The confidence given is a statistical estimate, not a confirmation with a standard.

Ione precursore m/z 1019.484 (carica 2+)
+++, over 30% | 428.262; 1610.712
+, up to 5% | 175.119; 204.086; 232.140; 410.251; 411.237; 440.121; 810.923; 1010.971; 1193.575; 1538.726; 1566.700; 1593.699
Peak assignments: {"y1": 175.119, "y2": 232.140, "y4-18": 410.251, "y4-17": 411.237, "y4": 428.262, "b4": 440.121, "precursor-17^2+": 1010.971, "b15": 1610.712}
Possible peptides:
- AC[Carbamidomethyl]ADATLSQITNNIDPVGR with a sodium ion in place of a proton (+21.982 Da) (unlocalised) [0.40]
Observed mass: 2036.953 Da

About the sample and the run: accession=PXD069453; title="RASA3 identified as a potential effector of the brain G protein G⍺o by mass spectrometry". Source organism: Mus musculus. The sample was digested using trypsin. Mass spectrometer: Q Exactive Plus.